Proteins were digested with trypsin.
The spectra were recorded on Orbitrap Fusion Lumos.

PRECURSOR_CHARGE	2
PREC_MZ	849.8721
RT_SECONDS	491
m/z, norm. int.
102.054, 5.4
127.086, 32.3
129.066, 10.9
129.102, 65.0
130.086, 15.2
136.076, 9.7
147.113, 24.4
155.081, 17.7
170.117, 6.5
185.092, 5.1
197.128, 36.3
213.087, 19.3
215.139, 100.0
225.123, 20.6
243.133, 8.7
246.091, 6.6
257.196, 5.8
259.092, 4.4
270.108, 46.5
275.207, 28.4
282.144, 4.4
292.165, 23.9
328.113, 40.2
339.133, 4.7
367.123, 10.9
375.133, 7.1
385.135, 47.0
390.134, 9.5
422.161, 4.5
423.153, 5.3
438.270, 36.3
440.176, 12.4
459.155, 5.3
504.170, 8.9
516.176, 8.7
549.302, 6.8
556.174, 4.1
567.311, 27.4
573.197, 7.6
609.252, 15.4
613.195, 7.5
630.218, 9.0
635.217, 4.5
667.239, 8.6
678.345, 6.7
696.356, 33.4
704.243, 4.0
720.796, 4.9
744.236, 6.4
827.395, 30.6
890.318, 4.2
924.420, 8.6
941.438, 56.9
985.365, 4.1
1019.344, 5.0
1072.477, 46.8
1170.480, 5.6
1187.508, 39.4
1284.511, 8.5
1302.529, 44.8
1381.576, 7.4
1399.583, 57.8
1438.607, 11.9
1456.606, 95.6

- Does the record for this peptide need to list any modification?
  No modifications to list.

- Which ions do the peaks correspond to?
  102.054 a1, 127.086 int(GP-CO), 129.102 y1-H2O, 130.086 y1-NH3, 136.076 immonium Y, 147.113 y1, 155.081 int(GP), 185.092 int(PD-CO), 213.087 int(PD), 215.139 a2, 225.123 b2-H2O, 243.133 b2, 246.091 int(MN), 257.196 y2-H2O, 259.092 int(EE), 270.108 int(GPD), 275.207 y2, 282.144 b3-H2O, 292.165 int(YK), 328.113 int(PDD), 375.133 int(NME), 385.135 int(GPDD), 390.134 int(MEE), 438.270 y3, 459.155 int(PDDM), 549.302 y4-H2O, 567.311 y4, 573.197 int(PDDMN), 609.252 b6-H2O, 678.345 y5-H2O, 696.356 y5, 827.395 y6, 924.420 y7-NH3, 941.438 y7, 985.365 b9-H2O, 1072.477 y8, 1170.480 y9-NH3, 1187.508 y9, 1284.511 y10-H2O, 1302.529 y10, 1381.576 y11-H2O, 1399.583 y11, 1438.607 y12-H2O, 1456.606 y12

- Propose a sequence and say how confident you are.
  EIGPDDMNMEEYKK
ID confidence: almost certain

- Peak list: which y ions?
  y1, y2, y3, y4, y5, y6, y7, y8, y9, y10, y11 and y12.

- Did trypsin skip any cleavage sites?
  Yes: after K13 (1 in all).